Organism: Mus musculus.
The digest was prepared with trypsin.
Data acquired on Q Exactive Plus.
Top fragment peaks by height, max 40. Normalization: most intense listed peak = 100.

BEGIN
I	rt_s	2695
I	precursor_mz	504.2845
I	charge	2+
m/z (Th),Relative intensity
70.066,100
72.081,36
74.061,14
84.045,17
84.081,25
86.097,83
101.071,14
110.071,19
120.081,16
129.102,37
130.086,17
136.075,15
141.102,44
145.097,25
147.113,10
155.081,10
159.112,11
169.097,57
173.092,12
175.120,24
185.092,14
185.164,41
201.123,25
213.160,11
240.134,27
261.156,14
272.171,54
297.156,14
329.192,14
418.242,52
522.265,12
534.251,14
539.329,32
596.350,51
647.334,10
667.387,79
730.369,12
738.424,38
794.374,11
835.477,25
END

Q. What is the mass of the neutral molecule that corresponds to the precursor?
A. 1006.554 Da = 2 × (m/z − 1.00728).

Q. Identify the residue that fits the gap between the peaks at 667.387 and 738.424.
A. A residue mass of 71.037, that of alanine (A), matches the observed gap of 71.037.

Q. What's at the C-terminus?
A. R, that is, arginine.

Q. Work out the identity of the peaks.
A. [(175.120, "y1"), (329.192, "y3"), (539.329, "y5"), (596.350, "y6"), (667.387, "y7"), (738.424, "y8"), (835.477, "y9"), (418.242, "y9²⁺"), (173.092, "b2"), (155.081, "b2-H2O"), (74.061, "a1"), (145.097, "a2"), (141.102, "AP-CO internal"), (169.097, "AP internal"), (240.134, "APA internal"), (297.156, "PAAG internal"), (70.066, "Imm-P"), (86.097, "Imm-L/I")]

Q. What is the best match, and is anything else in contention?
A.
1. TAPAAGPLPGR - 99%

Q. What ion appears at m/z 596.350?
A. The peak at m/z 596.350 is y6: the last 6 residues (GPLPGR), charge 1+.

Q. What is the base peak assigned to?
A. m/z 70.066 represents Imm-P, namely the immonium ion of proline.

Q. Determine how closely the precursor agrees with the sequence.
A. With a calculated m/z of 504.2853, the error comes to -1.5 ppm.